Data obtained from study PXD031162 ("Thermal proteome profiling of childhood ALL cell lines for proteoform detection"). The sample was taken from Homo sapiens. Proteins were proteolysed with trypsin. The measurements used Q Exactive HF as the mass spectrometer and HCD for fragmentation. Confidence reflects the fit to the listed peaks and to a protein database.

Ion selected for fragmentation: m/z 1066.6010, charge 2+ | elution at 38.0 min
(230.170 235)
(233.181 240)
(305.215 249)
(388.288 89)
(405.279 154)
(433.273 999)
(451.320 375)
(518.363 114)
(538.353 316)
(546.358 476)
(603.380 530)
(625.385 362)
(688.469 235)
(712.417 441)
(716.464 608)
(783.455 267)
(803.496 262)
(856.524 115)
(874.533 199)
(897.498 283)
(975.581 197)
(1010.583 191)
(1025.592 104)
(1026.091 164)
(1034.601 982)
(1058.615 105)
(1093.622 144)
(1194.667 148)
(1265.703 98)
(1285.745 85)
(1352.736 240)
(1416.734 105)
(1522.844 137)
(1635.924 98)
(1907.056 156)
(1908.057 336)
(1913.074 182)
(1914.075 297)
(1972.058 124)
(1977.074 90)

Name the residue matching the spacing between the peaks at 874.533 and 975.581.
The spacing comes out at 101.048. That corresponds to threonine (T), residue mass 101.048.

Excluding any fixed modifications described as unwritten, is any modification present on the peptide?
Yes. Modification(s): a TMTpro tag on the N-terminus, oxidation on M8 and a TMTpro tag on K15.

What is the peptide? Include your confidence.
[+304.2071]-QLGISATM[+15.9949]LNASSSK[+304.2071]
Confidence in the match: 99%

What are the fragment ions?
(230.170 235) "?"
(233.181 240) "?"
(305.215 249) "whole tag"
(388.288 89) "?"
(405.279 154) "a1"
(433.273 999) "b1"
(451.320 375) "y1"
(518.363 114) "a2"
(538.353 316) "y2"
(546.358 476) "b2"
(603.380 530) "b3"
(625.385 362) "y3"
(688.469 235) "a4"
(712.417 441) "y4"
(716.464 608) "b4"
(783.455 267) "y5"
(803.496 262) "b5"
(856.524 115) "b6-H2O"
(874.533 199) "b6"
(897.498 283) "y6"
(975.581 197) "b7"
(1010.583 191) "y7"
(1025.592 104) "?"
(1026.091 164) "?"
(1034.601 982) "precursor-CH4SO^2"
(1058.615 105) "b8-CH4SO"
(1093.622 144) "y8-CH4SO"
(1194.667 148) "y9-CH4SO"
(1265.703 98) "y10-CH4SO"
(1285.745 85) "b10-CH4SO"
(1352.736 240) "y11-CH4SO"
(1416.734 105) "y11"
(1522.844 137) "y13-CH4SO"
(1635.924 98) "y14-CH4SO"
(1907.056 156) "?"
(1908.057 336) "?"
(1913.074 182) "?"
(1914.075 297) "?"
(1972.058 124) "?"
(1977.074 90) "?"

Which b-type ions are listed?
b1, b2, b3, b4, b5, b6 and b7.

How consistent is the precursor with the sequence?
Calculated m/z 1066.5975 implies an error of +3.3 ppm.

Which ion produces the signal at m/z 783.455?
The ion observed at m/z 783.455 is y5. It represents the last 5 residues (ASSSK), charge 1+.